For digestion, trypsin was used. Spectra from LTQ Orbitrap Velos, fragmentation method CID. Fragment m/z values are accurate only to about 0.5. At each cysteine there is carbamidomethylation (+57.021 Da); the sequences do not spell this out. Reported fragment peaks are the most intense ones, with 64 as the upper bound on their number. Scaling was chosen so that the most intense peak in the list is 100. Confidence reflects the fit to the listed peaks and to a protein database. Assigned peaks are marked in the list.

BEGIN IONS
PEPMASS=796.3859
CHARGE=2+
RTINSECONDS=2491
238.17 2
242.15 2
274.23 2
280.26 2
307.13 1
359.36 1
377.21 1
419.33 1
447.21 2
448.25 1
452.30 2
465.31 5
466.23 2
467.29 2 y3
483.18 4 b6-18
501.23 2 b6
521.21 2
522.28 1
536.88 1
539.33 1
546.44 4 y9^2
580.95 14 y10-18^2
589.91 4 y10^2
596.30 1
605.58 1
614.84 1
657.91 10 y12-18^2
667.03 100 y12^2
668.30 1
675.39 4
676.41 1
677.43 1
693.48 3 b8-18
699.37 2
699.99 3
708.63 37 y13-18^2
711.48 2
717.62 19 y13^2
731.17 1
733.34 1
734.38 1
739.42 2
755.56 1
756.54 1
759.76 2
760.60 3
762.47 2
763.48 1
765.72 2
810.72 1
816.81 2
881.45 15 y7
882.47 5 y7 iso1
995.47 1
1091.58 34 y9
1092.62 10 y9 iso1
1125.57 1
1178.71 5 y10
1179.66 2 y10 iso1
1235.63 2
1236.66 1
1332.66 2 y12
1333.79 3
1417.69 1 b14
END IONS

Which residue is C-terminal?
R (arginine).

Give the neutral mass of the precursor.
1590.757 Da, calculated as (m/z − 1.00728) × 2.

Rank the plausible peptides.
ASTPGSPLSPTEYER
Posterior probability: 99%

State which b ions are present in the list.
b6 and b14.